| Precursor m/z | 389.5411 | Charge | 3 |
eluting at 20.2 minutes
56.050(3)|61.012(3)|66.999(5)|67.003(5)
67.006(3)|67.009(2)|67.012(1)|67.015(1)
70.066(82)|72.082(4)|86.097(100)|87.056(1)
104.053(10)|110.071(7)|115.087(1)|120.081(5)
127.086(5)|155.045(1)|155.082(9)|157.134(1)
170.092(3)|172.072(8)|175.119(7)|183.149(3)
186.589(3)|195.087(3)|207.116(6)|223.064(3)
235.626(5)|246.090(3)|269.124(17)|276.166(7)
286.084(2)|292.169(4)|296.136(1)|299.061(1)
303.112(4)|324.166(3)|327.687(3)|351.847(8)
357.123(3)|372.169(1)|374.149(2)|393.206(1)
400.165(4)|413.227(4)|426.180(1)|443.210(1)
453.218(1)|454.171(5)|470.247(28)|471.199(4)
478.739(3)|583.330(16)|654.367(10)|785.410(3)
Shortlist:
  LPGNMAIGHTR (99%)
Mods: none
Matched intensity: 86%
From protein: Amidophosphoribosyltransferase (purF, A0A0H3C8U0)
Location: 90-100
Order not fixed by the main ion series: G3-N4
Annotation: {"immonium P": 70.066, "immonium L/I": 86.097, "immonium N": 87.056, "immonium M": 104.053, "immonium H": 110.071, "internal-PG-CO": 127.086, "internal-PG": 155.082, "internal-GN": 172.072, "y_1": 175.119, "a_2": 183.149, "internal-GH": 195.087, "y_3(2+)": 207.116, "y_4(2+)": 235.626, "internal-NM": 246.090, "internal-PGN": 269.124, "y_2": 276.166, "y_5(2+)": 292.169, "internal-GHT": 296.136, "internal-GNM": 303.112, "y_6(2+)": 327.687, "y_10(3+)": 351.847, "internal-GNMA": 374.149, "y_7(2+)": 393.206, "internal-PGNM": 400.165, "y_3": 413.227, "y_4-NH3": 453.218, "y_4": 470.247, "internal-PGNMA": 471.199, "y_9(2+)": 478.739, "y_5": 583.330, "y_6": 654.367, "y_7": 785.410}

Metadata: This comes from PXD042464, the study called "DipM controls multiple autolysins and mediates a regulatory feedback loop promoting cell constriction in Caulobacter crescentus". The biological source of the sample is Caulobacter vibrioides. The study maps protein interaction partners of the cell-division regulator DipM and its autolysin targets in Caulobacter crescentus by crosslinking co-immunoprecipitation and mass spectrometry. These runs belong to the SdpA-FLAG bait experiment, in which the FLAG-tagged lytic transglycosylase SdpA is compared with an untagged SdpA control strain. Proteolytic enzyme: trypsin. Which instrument and fragmentation? Q Exactive Plus and HCD.